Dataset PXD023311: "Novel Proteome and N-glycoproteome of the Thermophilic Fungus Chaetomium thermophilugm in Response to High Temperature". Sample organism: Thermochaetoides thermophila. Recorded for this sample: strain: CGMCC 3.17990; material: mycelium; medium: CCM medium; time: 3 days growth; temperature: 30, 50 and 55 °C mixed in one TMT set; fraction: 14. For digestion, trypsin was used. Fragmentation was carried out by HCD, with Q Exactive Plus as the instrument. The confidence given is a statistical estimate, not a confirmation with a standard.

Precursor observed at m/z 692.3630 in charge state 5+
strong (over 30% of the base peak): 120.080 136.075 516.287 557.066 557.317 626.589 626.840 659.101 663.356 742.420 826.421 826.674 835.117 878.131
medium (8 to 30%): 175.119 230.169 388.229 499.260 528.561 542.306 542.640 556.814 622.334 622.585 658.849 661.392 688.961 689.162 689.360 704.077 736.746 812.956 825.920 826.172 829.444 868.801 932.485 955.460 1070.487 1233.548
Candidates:
* [TMT6plex]-ADRPK[TMT6plex]PVSAEDK[TMT6plex]QDYDEYFQNVR (confidence 99%)
Modifications: a TMT 6/10/11-plex tag on the N-terminus, a TMT 6/10/11-plex tag on K5 and a TMT 6/10/11-plex tag on K12
Chemical formula: C144[13C]12H240N37[15N]3O48
Mass error: -2.8 ppm
Cleavages seen: 11 of 22
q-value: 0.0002
Protein: Phenylalanine--tRNA ligase alpha subunit (CTHT_0027130, G0S6W7)
Protein's organism: Chaetomium thermophilum
Peaks accounted for: Imm-F 120.080; Imm-Y 136.075; y1 175.119; whole tag 230.169; y3 388.229; y4-NH3 499.260; y4 516.287; b11+++ 542.306; b11+++ isotope 542.640; b12+++ 661.392; y5 663.356; parent-NH3^5 688.961; parent-NH3^5 isotope 689.162; parent-NH3^5 2nd isotope 689.360; b13+++ 704.077; b14+++ 742.420; b11++ 812.956; y6 826.421; b16+++ 835.117; b17+++ 878.131; b18+++ 932.485; y7 955.460; y8 1070.487; y9 1233.548